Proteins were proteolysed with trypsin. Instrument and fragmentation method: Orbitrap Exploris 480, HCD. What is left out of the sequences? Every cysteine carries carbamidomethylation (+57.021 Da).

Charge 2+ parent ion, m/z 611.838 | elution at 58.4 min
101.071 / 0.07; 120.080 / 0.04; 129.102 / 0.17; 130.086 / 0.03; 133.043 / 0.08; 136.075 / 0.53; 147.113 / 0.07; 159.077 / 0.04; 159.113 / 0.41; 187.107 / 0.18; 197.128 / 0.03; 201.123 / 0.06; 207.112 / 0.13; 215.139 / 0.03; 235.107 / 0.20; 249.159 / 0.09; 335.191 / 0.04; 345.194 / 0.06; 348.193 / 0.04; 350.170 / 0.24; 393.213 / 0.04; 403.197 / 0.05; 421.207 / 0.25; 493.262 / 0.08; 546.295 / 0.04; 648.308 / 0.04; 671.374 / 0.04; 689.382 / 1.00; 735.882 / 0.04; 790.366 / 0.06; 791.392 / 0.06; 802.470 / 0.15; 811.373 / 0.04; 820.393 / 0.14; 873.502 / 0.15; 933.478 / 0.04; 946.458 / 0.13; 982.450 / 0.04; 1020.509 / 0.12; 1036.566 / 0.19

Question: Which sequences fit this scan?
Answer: SVYAIPVSASTK 0.99

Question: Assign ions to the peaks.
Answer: y1-H2O 129.102, y1-NH3 130.086, imm(Y) 136.075, y1 147.113, int. SA 159.077, a2 159.113, b2 187.107, int. PV 197.128, int. YA-CO 207.112, int. YA 235.107, y3 335.191, y7^2+ 345.194, int. YAI 348.193, b3 350.170, a4 393.213, b4-H2O 403.197, b4 421.207, y5 493.262, y7-H2O 671.374, y7 689.382, y8 802.470, y9 873.502, y10 1036.566